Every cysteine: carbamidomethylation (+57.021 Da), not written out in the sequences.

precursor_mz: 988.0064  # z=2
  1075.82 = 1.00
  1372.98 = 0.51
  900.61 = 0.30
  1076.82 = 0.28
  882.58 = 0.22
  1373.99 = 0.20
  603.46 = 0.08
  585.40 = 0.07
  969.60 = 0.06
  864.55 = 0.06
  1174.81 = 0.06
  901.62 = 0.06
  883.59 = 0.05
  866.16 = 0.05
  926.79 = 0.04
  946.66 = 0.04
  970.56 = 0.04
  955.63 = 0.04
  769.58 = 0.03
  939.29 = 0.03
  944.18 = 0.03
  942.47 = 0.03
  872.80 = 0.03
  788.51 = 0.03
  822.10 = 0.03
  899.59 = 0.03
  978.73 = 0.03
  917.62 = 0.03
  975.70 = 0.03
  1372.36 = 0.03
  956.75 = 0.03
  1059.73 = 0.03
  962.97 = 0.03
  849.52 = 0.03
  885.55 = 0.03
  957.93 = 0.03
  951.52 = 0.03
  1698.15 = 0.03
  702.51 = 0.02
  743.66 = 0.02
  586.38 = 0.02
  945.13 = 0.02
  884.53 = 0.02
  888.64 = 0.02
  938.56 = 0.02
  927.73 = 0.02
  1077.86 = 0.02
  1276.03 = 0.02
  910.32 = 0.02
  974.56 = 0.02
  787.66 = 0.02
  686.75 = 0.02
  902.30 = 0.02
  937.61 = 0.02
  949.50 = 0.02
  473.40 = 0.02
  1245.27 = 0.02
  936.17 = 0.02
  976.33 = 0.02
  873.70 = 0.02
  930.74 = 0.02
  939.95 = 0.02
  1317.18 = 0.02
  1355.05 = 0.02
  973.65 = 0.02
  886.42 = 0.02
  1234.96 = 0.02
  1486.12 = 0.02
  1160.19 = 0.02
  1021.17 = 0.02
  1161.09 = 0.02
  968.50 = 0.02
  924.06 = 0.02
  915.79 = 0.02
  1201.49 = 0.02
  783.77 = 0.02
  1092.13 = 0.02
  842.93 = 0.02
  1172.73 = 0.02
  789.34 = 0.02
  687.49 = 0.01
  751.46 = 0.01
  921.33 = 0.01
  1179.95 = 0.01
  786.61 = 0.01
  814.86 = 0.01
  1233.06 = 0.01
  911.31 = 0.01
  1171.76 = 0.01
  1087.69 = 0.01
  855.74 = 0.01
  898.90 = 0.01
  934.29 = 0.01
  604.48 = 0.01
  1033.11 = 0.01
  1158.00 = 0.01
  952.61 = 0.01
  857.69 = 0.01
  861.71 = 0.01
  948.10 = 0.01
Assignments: 585.40 is b6-H2O; 603.46 is b6; 604.48 is b6 isotope; 743.66 is y15++; 882.58 is b9-H2O; 900.61 is b9; 901.62 is b9 isotope; 902.30 is y18++; 978.73 is y10; 1075.82 is y11; 1076.82 is y11 isotope; 1174.81 is y12; 1372.98 is y14; 1373.99 is y14 isotope
Peptide: ATDSDLPTVPGYDVAGVVAK (very high, 99%)
PTMs: none; Calculated monoisotopic mass: 1973.9946 Da; Precursor mass error: +1.9 ppm; Bonds covered: 6 of 19; Measured neutral mass: 1973.998 Da

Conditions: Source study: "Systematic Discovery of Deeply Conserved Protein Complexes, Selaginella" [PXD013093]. The sample comes from Selaginella moellendorffii. Sample details: run type: fraction series; material: green tissue; extract: native protein extract, size exclusion chromatography; fraction: SEC fraction 30. Protein cleavage by trypsin. The mass spectrometer used for acquisition was Orbitrap Fusion Lumos. Fragment tolerance: 0.5 m/z.